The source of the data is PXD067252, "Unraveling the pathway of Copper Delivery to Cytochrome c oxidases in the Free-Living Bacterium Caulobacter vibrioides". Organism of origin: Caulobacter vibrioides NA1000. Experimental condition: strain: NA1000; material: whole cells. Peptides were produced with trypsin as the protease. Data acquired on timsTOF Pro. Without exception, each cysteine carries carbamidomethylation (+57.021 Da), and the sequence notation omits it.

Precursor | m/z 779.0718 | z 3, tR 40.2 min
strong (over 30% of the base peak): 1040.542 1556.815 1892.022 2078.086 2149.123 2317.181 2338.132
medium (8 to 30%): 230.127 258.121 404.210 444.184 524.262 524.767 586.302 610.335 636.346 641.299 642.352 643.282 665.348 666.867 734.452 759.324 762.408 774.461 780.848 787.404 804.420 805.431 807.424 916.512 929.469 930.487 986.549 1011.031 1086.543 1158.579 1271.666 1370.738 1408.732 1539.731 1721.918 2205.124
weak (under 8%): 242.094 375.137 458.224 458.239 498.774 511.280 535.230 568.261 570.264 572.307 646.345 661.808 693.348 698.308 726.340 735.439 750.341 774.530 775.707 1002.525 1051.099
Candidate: WAGEGLTVLHIAGTSAEGPEALR
Posterior probability: 90%
Chemical formula: C103H163N29O33; Calculated monoisotopic mass: 2334.1968 Da; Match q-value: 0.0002; Protein's organism: Caulobacter vibrioides; Measured neutral mass: 2334.194 Da
Assignments:
| m/z | ion |
|---|---|
| 230.127 | a2 |
| 258.121 | b2 |
| 444.184 | b4 |
| 642.352 | y6 |
| 929.469 | y9 |
| 1002.525 | y20-NH3²⁺ |
| 1011.031 | y20²⁺ |
| 1158.579 | y12 |
| 1271.666 | y13 |
| 1408.732 | y14 |
| 1721.918 | y17 |
| 1892.022 | y19 |
| 2078.086 | y21 |
| 2149.123 | y22 |